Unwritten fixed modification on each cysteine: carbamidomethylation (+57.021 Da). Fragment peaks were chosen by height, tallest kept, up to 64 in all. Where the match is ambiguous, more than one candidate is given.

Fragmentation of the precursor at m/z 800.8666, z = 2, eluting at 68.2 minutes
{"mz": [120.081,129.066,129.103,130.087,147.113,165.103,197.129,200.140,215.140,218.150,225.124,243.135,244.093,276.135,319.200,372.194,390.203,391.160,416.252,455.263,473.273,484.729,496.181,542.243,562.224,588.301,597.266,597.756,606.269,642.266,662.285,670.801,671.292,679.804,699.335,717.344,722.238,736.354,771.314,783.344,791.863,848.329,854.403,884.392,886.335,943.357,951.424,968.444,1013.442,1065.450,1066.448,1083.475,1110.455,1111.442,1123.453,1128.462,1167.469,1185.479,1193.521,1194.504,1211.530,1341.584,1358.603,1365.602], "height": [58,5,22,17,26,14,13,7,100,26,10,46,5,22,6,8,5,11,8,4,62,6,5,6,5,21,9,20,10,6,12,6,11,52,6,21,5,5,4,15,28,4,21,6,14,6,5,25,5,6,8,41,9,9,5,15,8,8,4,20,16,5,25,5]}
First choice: EIFQDNHEDGPTAK
Est. probability: 99%
Close rivals: none
PTMs: none
Calculated mass: 1599.7165 Da
Mass error: +1.3 ppm
Explained intensity: 88%
Backbone bonds with an ion: 12 of 13
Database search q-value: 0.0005
From protein: X-ray repair cross-complementing protein 5 (XRCC5, P13010)
Residues: 552-565
Species: Homo sapiens
Observed mass: 1599.719 Da
Residues the ladder does not order: E1-I2
Interpreted peaks: 120.081 F immonium, 129.103 y1-H2O, 130.087 y1-NH3, 147.113 y1, 200.140 y2-H2O, 215.140 a2, 218.150 y2, 225.124 b2-H2O, 243.135 b2, 244.093 int. QD, 276.135 int. FQ, 319.200 y3, 372.194 b3-H2O, 390.203 b3, 391.160 int. FQD, 416.252 y4, 455.263 y5-H2O, 473.273 y5, 484.729 y9++, 496.181 int. DNHE, 542.243 y10++, 588.301 y6, 597.266 y11-H2O++, 597.756 y11-NH3++, 606.269 y11++, 670.801 y12-H2O++, 671.292 y12-NH3++, 679.804 y12++, 699.335 y7-H2O, 717.344 y7, 791.863 precursor-H2O++, 854.403 y8, 884.392 b7, 951.424 y9-NH3, 968.444 y9, 1013.442 b8, 1066.448 y10-NH3, 1083.475 y10, 1110.455 b9-H2O, 1111.442 b9-NH3, 1128.462 b9, 1167.469 b10-H2O, 1185.479 b10, 1193.521 y11-H2O, 1194.504 y11-NH3, 1211.530 y11, 1341.584 y12-NH3, 1358.603 y12

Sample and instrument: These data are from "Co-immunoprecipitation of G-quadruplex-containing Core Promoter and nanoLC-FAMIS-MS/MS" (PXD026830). Origin (species): Homo sapiens. The study asks how G-quadruplex structures in core promoter DNA influence transcription by identifying nuclear proteins that bind a biotin-labeled G4-forming core promoter DNA. Pull-downs with HEK293T nuclear extract were done with or without the G4-stabilizing ligand TMPyP4 (20 µM). enzyme=trypsin. Spectra were acquired by HCD fragmentation; the instrument was Orbitrap Exploris 480.